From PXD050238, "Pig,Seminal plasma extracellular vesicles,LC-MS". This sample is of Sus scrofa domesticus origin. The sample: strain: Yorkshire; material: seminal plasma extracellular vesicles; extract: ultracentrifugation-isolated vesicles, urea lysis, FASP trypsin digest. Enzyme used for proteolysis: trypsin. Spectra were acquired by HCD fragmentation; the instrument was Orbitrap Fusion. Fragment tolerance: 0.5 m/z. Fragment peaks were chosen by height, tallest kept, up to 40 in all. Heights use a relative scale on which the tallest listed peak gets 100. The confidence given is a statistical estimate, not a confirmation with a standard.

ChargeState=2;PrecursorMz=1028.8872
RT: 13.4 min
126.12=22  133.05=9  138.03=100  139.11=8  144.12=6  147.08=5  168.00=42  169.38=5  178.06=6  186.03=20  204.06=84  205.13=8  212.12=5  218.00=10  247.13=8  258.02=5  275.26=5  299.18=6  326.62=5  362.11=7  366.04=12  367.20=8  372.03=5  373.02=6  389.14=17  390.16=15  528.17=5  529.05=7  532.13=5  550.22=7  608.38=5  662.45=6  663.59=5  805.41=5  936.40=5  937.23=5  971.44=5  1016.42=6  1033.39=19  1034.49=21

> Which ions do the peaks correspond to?
y1 (147.08) | y2 (275.26) | y3 (389.14) | y5 (662.45) | y7 (936.40) | y8 (1033.39) | y18++ (971.44) | b5 (550.22) | y6-NH3 (805.41) | y8-NH3 (1016.42) | b3-H2O (212.12) | b4-H2O (372.03) | b5-H2O (532.13) | a4 (362.11)

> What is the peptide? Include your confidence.
DGGC(+57.02)C(+57.02)GGSGDTPNC(+57.02)C(+57.02)LNQK - 0.99